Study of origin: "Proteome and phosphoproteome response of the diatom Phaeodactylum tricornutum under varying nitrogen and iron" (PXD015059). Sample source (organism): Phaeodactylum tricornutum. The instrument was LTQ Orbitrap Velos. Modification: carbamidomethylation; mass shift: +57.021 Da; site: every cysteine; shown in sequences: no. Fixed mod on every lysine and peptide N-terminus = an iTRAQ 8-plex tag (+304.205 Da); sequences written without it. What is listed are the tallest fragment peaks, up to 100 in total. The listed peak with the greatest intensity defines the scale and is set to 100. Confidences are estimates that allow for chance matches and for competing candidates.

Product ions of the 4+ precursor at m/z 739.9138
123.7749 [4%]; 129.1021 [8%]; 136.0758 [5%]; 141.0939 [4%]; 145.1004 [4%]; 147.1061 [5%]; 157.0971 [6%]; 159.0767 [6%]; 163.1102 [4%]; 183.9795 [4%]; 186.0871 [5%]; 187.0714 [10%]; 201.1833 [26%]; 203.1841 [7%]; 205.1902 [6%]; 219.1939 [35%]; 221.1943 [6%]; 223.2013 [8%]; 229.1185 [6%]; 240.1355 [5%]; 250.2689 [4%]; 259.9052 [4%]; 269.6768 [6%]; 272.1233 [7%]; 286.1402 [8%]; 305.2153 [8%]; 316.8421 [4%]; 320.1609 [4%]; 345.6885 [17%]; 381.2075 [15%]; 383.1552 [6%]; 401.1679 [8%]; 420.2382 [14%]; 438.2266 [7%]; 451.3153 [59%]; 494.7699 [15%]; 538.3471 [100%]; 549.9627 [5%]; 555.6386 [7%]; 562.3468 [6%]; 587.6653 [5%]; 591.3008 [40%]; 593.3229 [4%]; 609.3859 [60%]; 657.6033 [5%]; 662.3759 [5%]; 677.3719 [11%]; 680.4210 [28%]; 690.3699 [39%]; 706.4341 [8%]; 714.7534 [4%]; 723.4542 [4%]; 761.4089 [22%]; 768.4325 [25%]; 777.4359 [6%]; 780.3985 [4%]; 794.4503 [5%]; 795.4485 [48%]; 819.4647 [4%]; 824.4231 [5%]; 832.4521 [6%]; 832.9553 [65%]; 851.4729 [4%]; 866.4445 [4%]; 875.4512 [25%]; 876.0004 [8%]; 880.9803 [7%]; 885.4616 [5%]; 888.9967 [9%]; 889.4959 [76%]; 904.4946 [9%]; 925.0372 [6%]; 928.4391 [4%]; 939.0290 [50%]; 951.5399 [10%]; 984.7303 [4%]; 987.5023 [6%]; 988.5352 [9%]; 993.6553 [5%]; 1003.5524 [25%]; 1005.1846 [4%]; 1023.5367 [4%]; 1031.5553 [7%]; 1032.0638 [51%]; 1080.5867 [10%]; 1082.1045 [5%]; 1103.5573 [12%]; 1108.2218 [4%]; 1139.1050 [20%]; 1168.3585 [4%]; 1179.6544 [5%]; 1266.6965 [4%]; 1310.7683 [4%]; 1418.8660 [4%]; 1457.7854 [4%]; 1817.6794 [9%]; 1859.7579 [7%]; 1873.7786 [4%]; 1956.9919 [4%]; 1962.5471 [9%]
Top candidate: DGNVANIDKELVEGVDAASK
Assignment confidence: 99%
Chemical formula: C106[13C]21H214N33[15N]3O43; Share of listed intensity explained: 69%; Backbone bonds with an ion: 18 of 19
Peak identities: y1 at 451.32, y2 at 538.35, y2^2 at 269.68, y3 at 609.39, y4 at 680.42, y5 at 795.45, y7 at 951.54, y8 at 1080.59, y9 at 1179.65, b1 at 420.24, b3 at 591.30, b4 at 690.37, b5 at 761.41, b6 at 875.45, b7 at 988.54, b8 at 1103.56, b9^2 at 768.43, b10^2 at 832.96, b11^2 at 889.50, b12^2 at 939.03, b13^2 at 1003.55, b14^2 at 1032.06, b16^2 at 1139.11, y5-H2O at 777.44, b11-NH3^2 at 880.98, b14-NH3^2 at 1023.54, a4 at 662.38, int GV-CO at 129.10, int GV at 157.10, int AS at 159.08, int AN at 186.09, int EG at 187.07, int ID at 229.12, int GVD at 272.12, int VEG at 286.14, int EGVD at 401.17, int KE at 562.35, int DKE at 677.37, cleaved tag at 305.22